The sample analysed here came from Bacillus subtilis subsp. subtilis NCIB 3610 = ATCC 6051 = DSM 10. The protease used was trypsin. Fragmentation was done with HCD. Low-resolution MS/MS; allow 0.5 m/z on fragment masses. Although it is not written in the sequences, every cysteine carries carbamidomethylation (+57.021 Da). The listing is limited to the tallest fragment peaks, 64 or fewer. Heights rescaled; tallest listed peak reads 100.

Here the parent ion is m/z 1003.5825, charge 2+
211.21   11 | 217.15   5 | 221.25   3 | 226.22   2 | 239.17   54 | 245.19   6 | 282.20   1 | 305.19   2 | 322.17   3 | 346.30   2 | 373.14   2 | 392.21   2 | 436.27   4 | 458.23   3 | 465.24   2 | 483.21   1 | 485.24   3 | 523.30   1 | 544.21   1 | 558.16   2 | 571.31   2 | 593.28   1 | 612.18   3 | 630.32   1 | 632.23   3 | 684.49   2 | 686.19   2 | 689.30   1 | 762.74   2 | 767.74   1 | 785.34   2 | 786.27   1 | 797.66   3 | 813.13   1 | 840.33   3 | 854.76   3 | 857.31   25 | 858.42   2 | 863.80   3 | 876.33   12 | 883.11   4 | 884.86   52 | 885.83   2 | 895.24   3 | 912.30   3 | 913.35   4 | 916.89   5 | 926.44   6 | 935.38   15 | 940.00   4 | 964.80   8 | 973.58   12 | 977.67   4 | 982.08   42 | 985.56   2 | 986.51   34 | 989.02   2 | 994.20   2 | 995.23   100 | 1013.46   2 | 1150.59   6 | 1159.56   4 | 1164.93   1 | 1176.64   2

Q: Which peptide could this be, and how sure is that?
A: KLGHSYVGTEHILLGLIR (almost certain)

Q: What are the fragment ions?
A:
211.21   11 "?" | 217.15   5 "?" | 221.25   3 "?" | 226.22   2 "?" | 239.17   54 "?" | 245.19   6 "?" | 282.20   1 "?" | 305.19   2 "?" | 322.17   3 "?" | 346.30   2 "?" | 373.14   2 "?" | 392.21   2 "?" | 436.27   4 "b4" | 458.23   3 "y4" | 465.24   2 "?" | 483.21   1 "?" | 485.24   3 "?" | 523.30   1 "?" | 544.21   1 "?" | 558.16   2 "?" | 571.31   2 "y5" | 593.28   1 "?" | 612.18   3 "?" | 630.32   1 "?" | 632.23   3 "?" | 684.49   2 "y6" | 686.19   2 "?" | 689.30   1 "?" | 762.74   2 "?" | 767.74   1 "?" | 785.34   2 "b7" | 786.27   1 "b7 M+1" | 797.66   3 "y7" | 813.13   1 "?" | 840.33   3 "?" | 854.76   3 "y15++" | 857.31   25 "?" | 858.42   2 "?" | 863.80   3 "?" | 876.33   12 "?" | 883.11   4 "y16++" | 884.86   52 "?" | 885.83   2 "?" | 895.24   3 "?" | 912.30   3 "?" | 913.35   4 "?" | 916.89   5 "?" | 926.44   6 "b9-NH3" | 935.38   15 "?" | 940.00   4 "?" | 964.80   8 "?" | 973.58   12 "?" | 977.67   4 "?" | 982.08   42 "?" | 985.56   2 "?" | 986.51   34 "?" | 989.02   2 "?" | 994.20   2 "?" | 995.23   100 "?" | 1013.46   2 "?" | 1150.59   6 "?" | 1159.56   4 "?" | 1164.93   1 "?" | 1176.64   2 "?"

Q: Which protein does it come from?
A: Negative regulator of genetic competence ClpC/MecB (clpC, P37571), residues 97 to 114.

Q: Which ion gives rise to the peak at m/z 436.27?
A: Ion b4 is the peak at m/z 436.27: the first 4 residues (KLGH), charge 1+.